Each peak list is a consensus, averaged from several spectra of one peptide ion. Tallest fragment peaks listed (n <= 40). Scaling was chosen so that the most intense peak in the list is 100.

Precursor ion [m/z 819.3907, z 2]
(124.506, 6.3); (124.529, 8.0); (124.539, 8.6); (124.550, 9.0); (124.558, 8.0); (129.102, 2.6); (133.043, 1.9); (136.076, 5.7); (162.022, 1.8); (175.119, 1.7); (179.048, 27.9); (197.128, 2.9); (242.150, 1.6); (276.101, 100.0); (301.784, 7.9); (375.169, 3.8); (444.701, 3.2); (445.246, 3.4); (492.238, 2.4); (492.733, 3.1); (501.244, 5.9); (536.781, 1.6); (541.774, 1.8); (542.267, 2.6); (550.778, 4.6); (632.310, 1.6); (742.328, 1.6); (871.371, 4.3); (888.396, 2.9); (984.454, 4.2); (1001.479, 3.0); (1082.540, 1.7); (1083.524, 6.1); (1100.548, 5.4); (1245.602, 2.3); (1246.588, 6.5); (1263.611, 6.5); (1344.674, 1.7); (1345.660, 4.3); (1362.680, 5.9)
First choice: QLAHDGHELVYVPC[Carbamidomethyl] (confident)
Theoretical neutral mass: 1636.7668 Da; Bond coverage: 7 of 13; Source protein: Glycerol-3-phosphate acyltransferase (plsB, P0A7A7); Taxon: Escherichia coli; Residues the ladder does not order: Q1-L2, A3-E8
Peak labels: 133.043 immonium C(cam) | 136.076 immonium Y | 179.048 y1 | 197.128 int VP | 242.150 b2 | 276.101 y2 | 375.169 y3 | 444.701 b8^2+ | 492.238 b9-H2O^2+ | 492.733 b9-NH3^2+ | 501.244 b9^2+ | 541.774 b10-H2O^2+ | 542.267 b10-NH3^2+ | 550.778 b10^2+ | 632.310 b11^2+ | 742.328 b7-NH3 | 871.371 b8-NH3 | 888.396 b8 | 984.454 b9-NH3 | 1001.479 b9 | 1082.540 b10-H2O | 1083.524 b10-NH3 | 1100.548 b10 | 1245.602 b11-H2O | 1246.588 b11-NH3 | 1263.611 b11 | 1344.674 b12-H2O | 1345.660 b12-NH3 | 1362.680 b12

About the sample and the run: The analysed material came from Escherichia coli. Fragmentation by HCD.